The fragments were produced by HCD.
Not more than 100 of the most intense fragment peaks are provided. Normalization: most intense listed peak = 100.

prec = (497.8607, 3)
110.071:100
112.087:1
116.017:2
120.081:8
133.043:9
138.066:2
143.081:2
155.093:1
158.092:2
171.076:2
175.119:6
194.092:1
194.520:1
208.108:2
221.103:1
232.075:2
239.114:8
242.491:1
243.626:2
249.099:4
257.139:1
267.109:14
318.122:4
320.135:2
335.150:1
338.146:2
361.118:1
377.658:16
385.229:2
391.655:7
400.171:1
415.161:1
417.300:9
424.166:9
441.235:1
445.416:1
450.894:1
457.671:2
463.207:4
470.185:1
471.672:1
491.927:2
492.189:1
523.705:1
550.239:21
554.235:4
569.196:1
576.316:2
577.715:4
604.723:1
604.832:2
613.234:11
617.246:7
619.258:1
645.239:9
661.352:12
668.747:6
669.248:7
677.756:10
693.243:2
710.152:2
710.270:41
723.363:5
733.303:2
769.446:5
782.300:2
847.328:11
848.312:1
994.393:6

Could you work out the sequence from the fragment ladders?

From precursor m/z 497.8607 and charge 3+, the neutral mass comes to 1490.560 Da.

Reading from the C-terminal end, the y series starts at water plus a proton (19.018):
y1 175.119: +156.101 = R
y2 335.150: +160.031 = C(+57.02)
y3 463.207: +128.057 = Q
y4 550.239: +87.032 = S
y5 710.270: +160.031 = C(+57.02)
y6 847.328: +137.058 = H
y7 994.393: +147.065 = F
Beyond the last y ion, up to the whole peptide (MH+): 497.17 = an unread stretch

For the b series, read from the N-terminus and start from a proton (1.007):
b2 267.109: +266.102 = a mass that would fit E + H
b3 338.146: +71.037 = A
b5 645.239: +307.093 = a mass that would fit C(+57.02) + F
b6 782.300: +137.061 = H

From b 338.146, y 994.393 and the neutral mass: 160.04 = C(+57.02)

Putting the steps together: {266.102}AC(cam)FHC(cam)SQC(cam)R. This is not a full sequence.

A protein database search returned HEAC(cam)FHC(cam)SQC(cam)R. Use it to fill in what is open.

266.102 Da is HE, whose residues add up to 266.102.
Peptide mass: 1490.560 Da (calculated).

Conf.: very high
Labelled peaks: 110.071 (imm. H), 112.087 (imm. R-NH3), 120.081 (imm. F), 133.043 (imm. C(cam)), 158.092 (y1-NH3+), 175.119 (y1+), 232.075 (int AC(cam)), 239.114 (a2+), 249.099 (b2-H2O+), 267.109 (b2+), 318.122 (y2-NH3+), 320.135 (b3-H2O+), 335.150 (y2+), 338.146 (b3+), 361.118 (int EAC(cam)), 391.655 (b6++), 415.161 (y6-H2O++), 424.166 (y6++), 463.207 (y3+), 471.672 (b7++), 492.189 (precursor-NH3+++), 550.239 (y4+), 577.715 (y8++), 604.723 (y9-NH3++), 613.234 (y9++), 617.246 (a5+), 645.239 (b5+), 668.747 (y10-H2O++), 669.248 (y10-NH3++), 677.756 (y10++), 693.243 (y5-NH3+), 710.270 (y5+), 782.300 (b6+), 847.328 (y6+), 994.393 (y7+)